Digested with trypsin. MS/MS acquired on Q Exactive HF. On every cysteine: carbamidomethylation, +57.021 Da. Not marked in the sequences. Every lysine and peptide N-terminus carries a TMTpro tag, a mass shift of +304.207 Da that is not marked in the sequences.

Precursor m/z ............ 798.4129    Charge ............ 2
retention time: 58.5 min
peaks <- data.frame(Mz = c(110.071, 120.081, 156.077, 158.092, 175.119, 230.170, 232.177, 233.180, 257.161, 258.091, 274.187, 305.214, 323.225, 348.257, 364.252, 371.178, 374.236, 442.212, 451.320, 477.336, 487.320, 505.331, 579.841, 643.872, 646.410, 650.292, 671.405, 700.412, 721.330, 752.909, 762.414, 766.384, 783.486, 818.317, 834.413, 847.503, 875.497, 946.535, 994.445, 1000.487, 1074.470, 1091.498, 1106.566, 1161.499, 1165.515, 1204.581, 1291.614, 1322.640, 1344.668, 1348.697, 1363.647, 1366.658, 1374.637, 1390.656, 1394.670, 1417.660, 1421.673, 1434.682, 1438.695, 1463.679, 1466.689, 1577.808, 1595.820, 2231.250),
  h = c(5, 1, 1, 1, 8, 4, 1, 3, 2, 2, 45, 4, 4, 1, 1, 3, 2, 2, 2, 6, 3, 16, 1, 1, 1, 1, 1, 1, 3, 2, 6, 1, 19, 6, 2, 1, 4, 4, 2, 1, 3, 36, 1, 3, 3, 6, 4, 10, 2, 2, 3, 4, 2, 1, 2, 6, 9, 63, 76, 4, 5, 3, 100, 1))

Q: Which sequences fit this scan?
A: SIPCIACTDVR
Assignment confidence: 99%

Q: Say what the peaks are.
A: 158.09 = y1-NH3, 175.12 = y1, 257.16 = y2-NH3, 274.19 = y2, 305.21 = whole tag, 364.25 = a1, 371.18 = IPC internal, 442.21 = PCIA internal, 477.34 = a2, 487.32 = b2-H2O, 505.33 = b2, 650.29 = y5, 721.33 = y6, 762.41 = b4, 834.41 = y7, 847.50 = a5, 875.50 = b5, 946.54 = b6, 994.45 = y8, 1074.47 = y9-NH3, 1091.50 = y9, 1106.57 = b7, 1204.58 = y10, 1322.64 = b9, 1595.82 = precursor

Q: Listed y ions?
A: y1, y2, y5, y6, y7, y8, y9 and y10.

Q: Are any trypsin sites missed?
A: None were missed.